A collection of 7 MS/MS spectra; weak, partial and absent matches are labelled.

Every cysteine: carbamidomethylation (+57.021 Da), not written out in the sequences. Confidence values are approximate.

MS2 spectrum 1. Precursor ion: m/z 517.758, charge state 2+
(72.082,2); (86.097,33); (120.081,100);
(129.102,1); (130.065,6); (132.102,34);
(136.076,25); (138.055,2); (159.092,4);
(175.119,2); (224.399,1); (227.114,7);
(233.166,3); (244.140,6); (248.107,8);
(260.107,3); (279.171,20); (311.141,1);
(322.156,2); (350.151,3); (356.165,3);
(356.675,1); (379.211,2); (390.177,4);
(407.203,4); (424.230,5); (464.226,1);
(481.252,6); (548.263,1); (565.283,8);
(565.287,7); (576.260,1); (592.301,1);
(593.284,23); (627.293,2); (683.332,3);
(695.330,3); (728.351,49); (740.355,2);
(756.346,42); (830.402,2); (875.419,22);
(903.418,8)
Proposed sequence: SRYWYFL
Estimated confidence: probable, 95%
Measured neutral mass: 1033.501 Da
Cleavage: one end was not made by the enzyme
Peaks accounted for:
(72.082,2) ?; (86.097,33) imm(L/I); (120.081,100) imm(F);
(129.102,1) ?; (130.065,6) ?; (132.102,34) y1;
(136.076,25) imm(Y); (138.055,2) ?; (159.092,4) imm(W);
(175.119,2) ?; (224.399,1) ?; (227.114,7) b2-NH3;
(233.166,3) ?; (244.140,6) b2; (248.107,8) ?;
(260.107,3) ?; (279.171,20) y2; (311.141,1) internal-YF;
(322.156,2) internal-YW-CO; (350.151,3) internal-YW; (356.165,3) ?;
(356.675,1) ?; (379.211,2) a3; (390.177,4) b3-NH3;
(407.203,4) b3; (424.230,5) ?; (464.226,1) ?;
(481.252,6) ?; (548.263,1) ?; (565.283,8) ?;
(565.287,7) a4; (576.260,1) b4-NH3; (592.301,1) ?;
(593.284,23) b4; (627.293,2) ?; (683.332,3) ?;
(695.330,3) ?; (728.351,49) a5; (740.355,2) ?;
(756.346,42) b5; (830.402,2) ?; (875.419,22) a6;
(903.418,8) b6

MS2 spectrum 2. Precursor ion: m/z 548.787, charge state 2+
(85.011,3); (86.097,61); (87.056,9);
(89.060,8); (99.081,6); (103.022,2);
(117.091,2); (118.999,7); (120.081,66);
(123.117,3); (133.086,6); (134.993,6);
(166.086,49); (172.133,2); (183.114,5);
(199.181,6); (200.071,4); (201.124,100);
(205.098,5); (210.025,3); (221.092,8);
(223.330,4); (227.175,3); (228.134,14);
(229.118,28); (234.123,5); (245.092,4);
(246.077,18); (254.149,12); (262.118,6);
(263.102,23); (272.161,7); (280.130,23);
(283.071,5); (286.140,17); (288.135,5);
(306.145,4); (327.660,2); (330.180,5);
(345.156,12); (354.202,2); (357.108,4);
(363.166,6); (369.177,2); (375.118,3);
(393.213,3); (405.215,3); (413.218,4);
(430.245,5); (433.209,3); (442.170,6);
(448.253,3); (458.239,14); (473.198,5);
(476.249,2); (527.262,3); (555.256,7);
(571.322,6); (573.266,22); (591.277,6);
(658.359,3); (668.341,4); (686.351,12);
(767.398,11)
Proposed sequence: DLGFGTILNF
Estimated confidence: confident, 99%
Measured neutral mass: 1095.559 Da
Cleavage: one end was not made by the enzyme
Peaks accounted for:
(85.011,3) ?; (86.097,61) imm(L/I); (87.056,9) imm(N);
(89.060,8) ?; (99.081,6) ?; (103.022,2) ?;
(117.091,2) ?; (118.999,7) ?; (120.081,66) imm(F);
(123.117,3) ?; (133.086,6) ?; (134.993,6) ?;
(166.086,49) y1; (172.133,2) ?; (183.114,5) ?;
(199.181,6) internal-IL-CO; (200.071,4) ?; (201.124,100) a2;
(205.098,5) internal-GF; (210.025,3) ?; (221.092,8) ?;
(223.330,4) ?; (227.175,3) internal-IL; (228.134,14) internal-LN;
(229.118,28) b2; (234.123,5) ?; (245.092,4) ?;
(246.077,18) ?; (254.149,12) internal-GTI-H2O; (262.118,6) y2-H2O;
(263.102,23) y2-NH3; (272.161,7) internal-GTI; (280.130,23) y2;
(283.071,5) ?; (286.140,17) b3; (288.135,5) internal-FGT-H2O;
(306.145,4) internal-FGT; (327.660,2) ?; (330.180,5) ?;
(345.156,12) ?; (354.202,2) ?; (357.108,4) ?;
(363.166,6) internal-GFGT; (369.177,2) ?; (375.118,3) ?;
(393.213,3) y3; (405.215,3) a4; (413.218,4) ?;
(430.245,5) ?; (433.209,3) b4; (442.170,6) ?;
(448.253,3) ?; (458.239,14) ?; (473.198,5) ?;
(476.249,2) ?; (527.262,3) ?; (555.256,7) ?;
(571.322,6) ?; (573.266,22) b6-H2O; (591.277,6) b6;
(658.359,3) ?; (668.341,4) ?; (686.351,12) b7-H2O;
(767.398,11) ?

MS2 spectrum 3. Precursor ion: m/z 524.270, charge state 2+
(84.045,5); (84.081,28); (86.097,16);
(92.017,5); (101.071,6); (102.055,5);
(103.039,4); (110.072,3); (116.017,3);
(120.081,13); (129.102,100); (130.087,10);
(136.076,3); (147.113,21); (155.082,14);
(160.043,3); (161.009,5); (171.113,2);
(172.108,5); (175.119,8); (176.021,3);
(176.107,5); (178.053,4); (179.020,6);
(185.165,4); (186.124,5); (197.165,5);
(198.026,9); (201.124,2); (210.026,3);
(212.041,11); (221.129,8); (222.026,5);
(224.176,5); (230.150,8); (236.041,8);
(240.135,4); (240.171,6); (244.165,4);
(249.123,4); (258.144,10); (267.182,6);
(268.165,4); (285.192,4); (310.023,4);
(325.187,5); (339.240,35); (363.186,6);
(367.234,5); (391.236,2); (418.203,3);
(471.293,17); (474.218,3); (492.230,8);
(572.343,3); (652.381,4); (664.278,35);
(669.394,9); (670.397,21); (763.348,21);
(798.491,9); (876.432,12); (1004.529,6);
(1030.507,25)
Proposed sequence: [Carbamyl]-KLVGDESEK
Estimated confidence: probable, 90%
Measured neutral mass: 1046.525 Da
Peaks accounted for:
(84.045,5) imm(E-H2O); (84.081,28) imm(K-NH3); (86.097,16) imm(L/I);
(92.017,5) ?; (101.071,6) ?; (102.055,5) imm(E);
(103.039,4) ?; (110.072,3) ?; (116.017,3) ?;
(120.081,13) ?; (129.102,100) y1-H2O; (130.087,10) y1-NH3;
(136.076,3) ?; (147.113,21) y1; (155.082,14) ?;
(160.043,3) ?; (161.009,5) ?; (171.113,2) ?;
(172.108,5) b1; (175.119,8) ?; (176.021,3) ?;
(176.107,5) ?; (178.053,4) ?; (179.020,6) ?;
(185.165,4) ?; (186.124,5) ?; (197.165,5) ?;
(198.026,9) ?; (201.124,2) ?; (210.026,3) ?;
(212.041,11) ?; (221.129,8) ?; (222.026,5) ?;
(224.176,5) ?; (230.150,8) ?; (236.041,8) ?;
(240.135,4) ?; (240.171,6) ?; (244.165,4) ?;
(249.123,4) ?; (258.144,10) y2-H2O; (267.182,6) b2-H2O;
(268.165,4) b2-NH3; (285.192,4) b2; (310.023,4) ?;
(325.187,5) ?; (339.240,35) ?; (363.186,6) y3;
(367.234,5) b3-NH3; (391.236,2) ?; (418.203,3) ?;
(471.293,17) ?; (474.218,3) y4-H2O; (492.230,8) y4;
(572.343,3) ?; (652.381,4) ?; (664.278,35) y6;
(669.394,9) ?; (670.397,21) ?; (763.348,21) y7;
(798.491,9) ?; (876.432,12) y8; (1004.529,6) ?;
(1030.507,25) ?

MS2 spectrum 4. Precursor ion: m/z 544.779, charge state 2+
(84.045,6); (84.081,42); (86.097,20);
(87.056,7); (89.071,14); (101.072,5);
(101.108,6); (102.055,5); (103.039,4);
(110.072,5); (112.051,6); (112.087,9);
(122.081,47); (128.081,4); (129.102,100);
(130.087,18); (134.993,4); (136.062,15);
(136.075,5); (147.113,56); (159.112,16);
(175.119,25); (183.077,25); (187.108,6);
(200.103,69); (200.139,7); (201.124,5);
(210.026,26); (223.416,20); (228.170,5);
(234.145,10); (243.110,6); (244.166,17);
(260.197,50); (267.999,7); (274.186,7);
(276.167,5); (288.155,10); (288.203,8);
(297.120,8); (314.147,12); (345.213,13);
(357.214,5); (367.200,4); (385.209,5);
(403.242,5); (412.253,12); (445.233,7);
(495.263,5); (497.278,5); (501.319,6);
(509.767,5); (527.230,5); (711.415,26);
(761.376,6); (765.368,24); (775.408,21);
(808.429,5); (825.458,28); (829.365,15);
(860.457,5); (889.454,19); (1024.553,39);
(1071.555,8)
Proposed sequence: AQNPM[Oxidation]RDLK
Estimated confidence: possible, 40%
Could also be: AQNP[Oxidation]MRDLK - unlikely, 15%
These differ only in where the modification sits.
Measured neutral mass: 1087.543 Da
Peaks accounted for (best match):
(84.045,6) imm(Q-NH3); (84.081,42) imm(K-NH3); (86.097,20) imm(L/I);
(87.056,7) imm(N); (89.071,14) ?; (101.072,5) imm(Q);
(101.108,6) imm(K); (102.055,5) ?; (103.039,4) ?;
(110.072,5) ?; (112.051,6) ?; (112.087,9) imm(R-NH3);
(122.081,47) ?; (128.081,4) ?; (129.102,100) y1-H2O;
(130.087,18) y1-NH3; (134.993,4) ?; (136.062,15) ?;
(136.075,5) ?; (147.113,56) y1; (159.112,16) ?;
(175.119,25) ?; (183.077,25) b2-NH3; (187.108,6) ?;
(200.103,69) b2; (200.139,7) ?; (201.124,5) ?;
(210.026,26) ?; (223.416,20) ?; (228.170,5) ?;
(234.145,10) ?; (243.110,6) ?; (244.166,17) ?;
(260.197,50) y2; (267.999,7) ?; (274.186,7) ?;
(276.167,5) ?; (288.155,10) ?; (288.203,8) ?;
(297.120,8) b3-NH3; (314.147,12) b3; (345.213,13) ?;
(357.214,5) y3-H2O; (367.200,4) ?; (385.209,5) ?;
(403.242,5) ?; (412.253,12) ?; (445.233,7) y7++;
(495.263,5) ?; (497.278,5) ?; (501.319,6) ?;
(509.767,5) ?; (527.230,5) ?; (711.415,26) y6-CH4SO;
(761.376,6) ?; (765.368,24) b7-CH4SO; (775.408,21) y6;
(808.429,5) ?; (825.458,28) y7-CH4SO; (829.365,15) b7;
(860.457,5) ?; (889.454,19) y7; (1024.553,39) ?;
(1071.555,8) ?

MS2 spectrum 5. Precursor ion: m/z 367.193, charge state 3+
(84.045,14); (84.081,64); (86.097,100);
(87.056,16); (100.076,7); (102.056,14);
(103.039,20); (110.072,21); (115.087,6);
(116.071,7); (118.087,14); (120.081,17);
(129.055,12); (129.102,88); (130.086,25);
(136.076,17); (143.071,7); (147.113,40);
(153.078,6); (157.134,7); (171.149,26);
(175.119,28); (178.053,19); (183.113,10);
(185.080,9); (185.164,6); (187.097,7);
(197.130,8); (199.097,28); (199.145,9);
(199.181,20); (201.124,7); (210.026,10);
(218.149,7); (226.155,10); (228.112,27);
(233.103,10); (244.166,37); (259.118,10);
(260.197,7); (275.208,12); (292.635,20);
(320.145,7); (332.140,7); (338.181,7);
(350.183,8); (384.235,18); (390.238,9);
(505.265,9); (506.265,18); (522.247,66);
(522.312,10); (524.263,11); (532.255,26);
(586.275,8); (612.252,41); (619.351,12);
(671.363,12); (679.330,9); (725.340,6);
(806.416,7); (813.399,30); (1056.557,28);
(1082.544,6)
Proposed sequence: none found
Measured neutral mass: 1098.557 Da

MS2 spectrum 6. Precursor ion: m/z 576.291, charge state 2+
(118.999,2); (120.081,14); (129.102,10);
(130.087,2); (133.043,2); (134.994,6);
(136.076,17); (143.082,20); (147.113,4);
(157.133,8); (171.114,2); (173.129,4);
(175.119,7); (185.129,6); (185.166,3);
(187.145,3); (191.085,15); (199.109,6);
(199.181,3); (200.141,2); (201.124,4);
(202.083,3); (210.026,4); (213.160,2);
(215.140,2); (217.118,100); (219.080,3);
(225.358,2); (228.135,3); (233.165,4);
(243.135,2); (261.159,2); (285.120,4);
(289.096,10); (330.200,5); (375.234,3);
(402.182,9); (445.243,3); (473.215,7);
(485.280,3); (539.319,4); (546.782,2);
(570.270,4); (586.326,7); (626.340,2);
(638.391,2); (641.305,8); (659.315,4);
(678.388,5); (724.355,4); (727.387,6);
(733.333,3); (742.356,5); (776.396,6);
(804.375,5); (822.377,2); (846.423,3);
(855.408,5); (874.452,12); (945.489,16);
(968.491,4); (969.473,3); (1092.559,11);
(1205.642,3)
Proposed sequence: CQLASVYLPT
Estimated confidence: confident, 99%
Measured neutral mass: 1150.567 Da
Cleavage: one end was not made by the enzyme
Peaks accounted for:
(118.999,2) ?; (120.081,14) ?; (129.102,10) ?;
(130.087,2) ?; (133.043,2) a1; (134.994,6) ?;
(136.076,17) imm(Y); (143.082,20) ?; (147.113,4) ?;
(157.133,8) ?; (171.114,2) ?; (173.129,4) ?;
(175.119,7) ?; (185.129,6) ?; (185.166,3) ?;
(187.145,3) ?; (191.085,15) ?; (199.109,6) y2-H2O;
(199.181,3) ?; (200.141,2) ?; (201.124,4) ?;
(202.083,3) ?; (210.026,4) ?; (213.160,2) ?;
(215.140,2) ?; (217.118,100) y2; (219.080,3) ?;
(225.358,2) ?; (228.135,3) ?; (233.165,4) ?;
(243.135,2) ?; (261.159,2) ?; (285.120,4) ?;
(289.096,10) b2; (330.200,5) y3; (375.234,3) ?;
(402.182,9) b3; (445.243,3) ?; (473.215,7) b4;
(485.280,3) ?; (539.319,4) ?; (546.782,2) ?;
(570.270,4) ?; (586.326,7) ?; (626.340,2) ?;
(638.391,2) ?; (641.305,8) b6-H2O; (659.315,4) b6;
(678.388,5) ?; (724.355,4) ?; (727.387,6) ?;
(733.333,3) ?; (742.356,5) ?; (776.396,6) ?;
(804.375,5) b7-H2O; (822.377,2) b7; (846.423,3) ?;
(855.408,5) ?; (874.452,12) ?; (945.489,16) ?;
(968.491,4) ?; (969.473,3) ?; (1092.559,11) ?;
(1205.642,3) ?

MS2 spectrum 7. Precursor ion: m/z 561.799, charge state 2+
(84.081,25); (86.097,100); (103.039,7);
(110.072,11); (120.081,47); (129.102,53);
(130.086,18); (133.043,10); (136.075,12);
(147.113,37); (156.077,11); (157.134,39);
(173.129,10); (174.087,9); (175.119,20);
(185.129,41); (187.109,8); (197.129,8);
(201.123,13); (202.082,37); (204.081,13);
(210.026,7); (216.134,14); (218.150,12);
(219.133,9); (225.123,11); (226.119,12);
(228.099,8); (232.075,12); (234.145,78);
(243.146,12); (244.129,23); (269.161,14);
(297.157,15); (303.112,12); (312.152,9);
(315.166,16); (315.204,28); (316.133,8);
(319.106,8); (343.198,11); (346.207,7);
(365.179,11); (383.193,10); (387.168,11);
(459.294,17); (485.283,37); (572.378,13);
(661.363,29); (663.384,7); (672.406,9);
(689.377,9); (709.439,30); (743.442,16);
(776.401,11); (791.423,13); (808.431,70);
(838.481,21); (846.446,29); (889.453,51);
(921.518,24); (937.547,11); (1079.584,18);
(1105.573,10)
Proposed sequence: [Carbamyl]-GTLFVRGDSK
Estimated confidence: likely, 80%
Measured neutral mass: 1121.583 Da
Peaks accounted for:
(84.081,25) imm(K-NH3); (86.097,100) imm(L/I); (103.039,7) ?;
(110.072,11) ?; (120.081,47) imm(F); (129.102,53) y1-H2O;
(130.086,18) y1-NH3; (133.043,10) ?; (136.075,12) ?;
(147.113,37) y1; (156.077,11) ?; (157.134,39) ?;
(173.129,10) ?; (174.087,9) a2; (175.119,20) ?;
(185.129,41) ?; (187.109,8) ?; (197.129,8) ?;
(201.123,13) ?; (202.082,37) b2; (204.081,13) ?;
(210.026,7) ?; (216.134,14) y2-H2O; (218.150,12) ?;
(219.133,9) ?; (225.123,11) ?; (226.119,12) ?;
(228.099,8) ?; (232.075,12) ?; (234.145,78) y2;
(243.146,12) ?; (244.129,23) ?; (269.161,14) ?;
(297.157,15) b3-H2O; (303.112,12) ?; (312.152,9) ?;
(315.166,16) b3; (315.204,28) ?; (316.133,8) ?;
(319.106,8) ?; (343.198,11) ?; (346.207,7) ?;
(365.179,11) ?; (383.193,10) ?; (387.168,11) ?;
(459.294,17) ?; (485.283,37) ?; (572.378,13) ?;
(661.363,29) y6; (663.384,7) ?; (672.406,9) ?;
(689.377,9) ?; (709.439,30) ?; (743.442,16) ?;
(776.401,11) ?; (791.423,13) ?; (808.431,70) y7;
(838.481,21) ?; (846.446,29) ?; (889.453,51) b8;
(921.518,24) y8; (937.547,11) ?; (1079.584,18) ?;
(1105.573,10) ?

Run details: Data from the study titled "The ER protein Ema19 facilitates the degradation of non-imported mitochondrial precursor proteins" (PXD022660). The study covers Chlamydomonas reinhardtii and Saccharomyces cerevisiae. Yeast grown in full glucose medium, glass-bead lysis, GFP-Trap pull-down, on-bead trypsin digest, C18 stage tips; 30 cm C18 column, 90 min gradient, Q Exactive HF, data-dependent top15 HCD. Cleaved with trypsin. Spectra were acquired on Q Exactive HF. Fragment peaks have been charge-reduced to 1+ wherever their charge could be determined.